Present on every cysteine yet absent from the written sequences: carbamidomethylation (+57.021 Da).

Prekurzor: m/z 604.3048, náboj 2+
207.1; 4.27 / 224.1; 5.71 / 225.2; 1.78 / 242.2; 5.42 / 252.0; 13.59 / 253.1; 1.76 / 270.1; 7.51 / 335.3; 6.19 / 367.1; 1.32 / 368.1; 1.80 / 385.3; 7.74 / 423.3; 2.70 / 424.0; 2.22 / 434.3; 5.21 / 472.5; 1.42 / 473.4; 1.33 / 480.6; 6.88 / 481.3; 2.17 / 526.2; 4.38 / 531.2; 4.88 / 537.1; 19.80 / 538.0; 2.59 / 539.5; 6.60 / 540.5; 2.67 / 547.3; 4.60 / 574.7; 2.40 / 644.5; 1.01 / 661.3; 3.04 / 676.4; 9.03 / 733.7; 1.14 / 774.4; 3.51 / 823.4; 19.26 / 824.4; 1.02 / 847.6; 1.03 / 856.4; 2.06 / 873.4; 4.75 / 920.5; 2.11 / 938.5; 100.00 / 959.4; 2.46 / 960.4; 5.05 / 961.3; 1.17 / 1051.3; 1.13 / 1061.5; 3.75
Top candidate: [Acetyl]-NIDFEIVGMK
Match confidence: low, 50%
Lower-ranked matches: none
Marked peaks: 938.5 y8 | 823.4 y7 | 252.0 b2-H2O | 676.4 y6 | 385.3 b3 | 270.1 b2 | 335.3 y3 | 242.2 a2 | 434.3 y4 | 873.4 b7 | 547.3 y5 | 526.2 y9++ | 1061.5 b9 | 774.4 b6 | 661.3 b5 | 920.5 y8-H2O | 856.4 b7-NH3 | 367.1 b3-H2O | 824.4 y7 M+1

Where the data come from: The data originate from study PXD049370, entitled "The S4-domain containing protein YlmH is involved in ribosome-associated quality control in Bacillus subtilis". The sample originates from Bacillus subtilis subsp. subtilis str. 168. Sample details: strain: 168; material: cells; medium: LB; extract: anti-FLAG affinity pull-down, in-gel tryptic digest. The digestion used trypsin. Instrument = Q Exactive Plus. Fragment m/z values are accurate only to about 0.5.